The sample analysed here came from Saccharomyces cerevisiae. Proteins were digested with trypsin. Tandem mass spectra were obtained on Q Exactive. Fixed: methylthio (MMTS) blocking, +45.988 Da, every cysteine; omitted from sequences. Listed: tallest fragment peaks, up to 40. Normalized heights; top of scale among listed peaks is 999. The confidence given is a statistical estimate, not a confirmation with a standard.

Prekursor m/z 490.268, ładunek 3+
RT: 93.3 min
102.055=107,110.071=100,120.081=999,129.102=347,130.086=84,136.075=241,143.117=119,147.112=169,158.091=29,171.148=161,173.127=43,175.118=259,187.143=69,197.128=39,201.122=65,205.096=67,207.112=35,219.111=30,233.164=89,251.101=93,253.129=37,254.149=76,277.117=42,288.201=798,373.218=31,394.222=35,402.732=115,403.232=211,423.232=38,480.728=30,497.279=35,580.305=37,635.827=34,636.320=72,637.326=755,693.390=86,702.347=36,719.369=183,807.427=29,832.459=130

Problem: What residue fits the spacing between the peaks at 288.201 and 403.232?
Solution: Subtraction gives 115.031, which matches the residue mass of aspartate (D) (115.027).

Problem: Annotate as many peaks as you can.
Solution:
y1	175.118
y2	288.201
y3	403.232
y5	637.326
y7	807.427
b2^2	129.102
b6	719.369
b7	832.459
y1-17	158.091
b6-17	702.347
internal FE	277.117
imm E	102.055
imm F	120.081

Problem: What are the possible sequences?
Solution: KKFEEGIFSDLR
P(correct): 0.90
Runners-up: -